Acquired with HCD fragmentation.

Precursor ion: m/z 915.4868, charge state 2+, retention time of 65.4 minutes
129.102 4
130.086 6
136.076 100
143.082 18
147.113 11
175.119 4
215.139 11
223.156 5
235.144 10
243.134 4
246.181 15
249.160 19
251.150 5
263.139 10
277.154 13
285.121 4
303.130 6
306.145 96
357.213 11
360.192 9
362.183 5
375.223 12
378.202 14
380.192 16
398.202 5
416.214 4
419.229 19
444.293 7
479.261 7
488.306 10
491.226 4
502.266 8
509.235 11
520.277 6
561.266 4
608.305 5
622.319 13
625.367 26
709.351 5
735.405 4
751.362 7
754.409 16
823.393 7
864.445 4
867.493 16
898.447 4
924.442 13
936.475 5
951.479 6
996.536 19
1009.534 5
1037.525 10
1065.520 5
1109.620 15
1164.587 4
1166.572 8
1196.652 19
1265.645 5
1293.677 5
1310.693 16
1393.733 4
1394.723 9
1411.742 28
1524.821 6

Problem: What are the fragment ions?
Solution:
147.113: y1
246.181: y2
375.223: y3
488.306: y4
625.367: y5
754.409: y6
867.493: y7
996.536: y8
1109.620: y9
1196.652: y10
1310.693: y11
1411.742: y12
1524.821: y13
143.082: b1
306.145: b2
419.229: b3
520.277: b4
129.102: y1-H2O
130.086: y1-NH3
357.213: y3-H2O
1293.677: y11-NH3
1393.733: y12-H2O
1394.723: y12-NH3
502.266: b4-H2O
215.139: int. LT
223.156: int. HI-CO
243.134: int. LE
249.160: int. YL-CO
251.150: int. HI
277.154: int. YL
285.121: int. TNS-H2O
303.130: int. TNS
360.192: int. YLT-H2O
362.183: int. LEH-H2O
378.202: int. YLT
380.192: int. LEH
416.214: int. LTNS
479.261: int. HIEV
509.235: int. ELEH
136.076: Y immonium

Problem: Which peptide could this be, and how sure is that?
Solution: [Carbamyl]-VYLTNSLELEHIEVK, confident

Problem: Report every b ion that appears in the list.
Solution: b1, b2, b3 and b4.

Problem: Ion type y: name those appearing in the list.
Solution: y1, y2, y3, y4, y5, y6, y7, y8, y9, y10, y11, y12 and y13.

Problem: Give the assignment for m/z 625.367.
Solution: m/z 625.367 is y5: the last 5 residues (HIEVK), charge 1+.

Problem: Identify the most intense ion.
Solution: The ion observed at m/z 136.076 is Y immonium. It represents the immonium ion of tyrosine.